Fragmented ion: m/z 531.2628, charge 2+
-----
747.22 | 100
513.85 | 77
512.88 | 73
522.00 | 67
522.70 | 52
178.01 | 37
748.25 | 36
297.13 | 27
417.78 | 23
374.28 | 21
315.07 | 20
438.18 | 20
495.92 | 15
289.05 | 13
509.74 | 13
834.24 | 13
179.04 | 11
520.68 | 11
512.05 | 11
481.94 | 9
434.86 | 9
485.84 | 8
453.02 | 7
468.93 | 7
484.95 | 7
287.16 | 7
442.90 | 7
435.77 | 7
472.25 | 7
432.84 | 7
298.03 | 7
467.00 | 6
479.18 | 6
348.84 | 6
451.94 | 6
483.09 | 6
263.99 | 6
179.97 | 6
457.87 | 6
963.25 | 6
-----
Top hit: VGASPETASSR (98%)
PTMs: none; Chemical formula: C42H72N14O18; Calculated monoisotopic mass: 1060.5149 Da; Precursor mass error: -3.6 ppm; Matched intensity: 42%; Bond coverage: 4 of 10
Identified fragments: y7+ (747.22), precursor-H2O++ (522.00), y7+ iso1 (748.25), b4-H2O+ (297.13), y8++ (417.78), y7++ (374.28), b4+ (315.07), y8+ (834.24), y10++ (481.94), y9++ (453.02), a4+ (287.16)

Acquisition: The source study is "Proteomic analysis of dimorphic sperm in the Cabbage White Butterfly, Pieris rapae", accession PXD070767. organism=Pieris rapae rapae. The sample: health: wild-caught adult male. The proteins were cleaved with trypsin. The peptide ions were fragmented by CID; the mass spectrometer was Orbitrap Fusion Lumos. Expect fragment mass errors of up to 0.5 m/z.